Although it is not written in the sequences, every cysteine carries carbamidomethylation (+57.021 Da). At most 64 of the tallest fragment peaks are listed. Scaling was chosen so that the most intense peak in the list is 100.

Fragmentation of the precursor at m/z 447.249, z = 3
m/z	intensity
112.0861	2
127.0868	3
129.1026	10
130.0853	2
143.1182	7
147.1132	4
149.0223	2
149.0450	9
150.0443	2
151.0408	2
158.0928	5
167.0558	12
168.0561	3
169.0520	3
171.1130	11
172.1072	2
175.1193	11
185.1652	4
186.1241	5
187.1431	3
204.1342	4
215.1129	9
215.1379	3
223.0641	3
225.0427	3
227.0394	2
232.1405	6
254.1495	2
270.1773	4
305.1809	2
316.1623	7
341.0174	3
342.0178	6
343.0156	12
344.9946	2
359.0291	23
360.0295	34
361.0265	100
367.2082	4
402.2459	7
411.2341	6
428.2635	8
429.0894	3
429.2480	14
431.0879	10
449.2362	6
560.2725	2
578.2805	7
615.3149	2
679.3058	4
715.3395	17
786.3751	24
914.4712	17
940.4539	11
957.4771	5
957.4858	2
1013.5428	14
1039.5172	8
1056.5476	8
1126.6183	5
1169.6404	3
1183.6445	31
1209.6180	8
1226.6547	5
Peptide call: LGLVK[Carbamyl]AHEGSTGK (90%)
Mods: carbamylation on K5
Elemental formula: C57H98N18O19
Monoisotopic mass: 1338.7256 Da
Intensity explained: 27%
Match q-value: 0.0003
Order taken from the database: G9-S10
Matched peaks:
* 786.3751 = y8
* 715.3395 = y7
* 171.1130 = b2
* 940.4539 = y9-NH3
* 129.1026 = y1-H2O
* 1039.5172 = y10-NH3
* 1209.6180 = y12-NH3
* 1056.5476 = y10
* 143.1182 = a2
* 578.2805 = y6
* 449.2362 = y5
* 186.1241 = y2-H2O
* 957.4771 = y9
* 1226.6547 = y12
* 204.1342 = y2
* 147.1132 = y1
* 1169.6404 = y11
* 130.0853 = y1-NH3
* 305.1809 = y3
* 560.2725 = y6-H2O

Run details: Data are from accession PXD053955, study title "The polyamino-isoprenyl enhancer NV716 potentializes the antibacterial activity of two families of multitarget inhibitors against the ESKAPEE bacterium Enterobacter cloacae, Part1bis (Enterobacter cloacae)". The material is from Enterobacter cloacae. Experimental condition: strain: ATCC 23355; material: cell lysate; extract: streptavidin enrichment of click-labelled proteins. The protease used was trypsin. Spectra from Q Exactive Plus. Where isotope peaks gave a fragment's charge, it was converted to its singly charged m/z.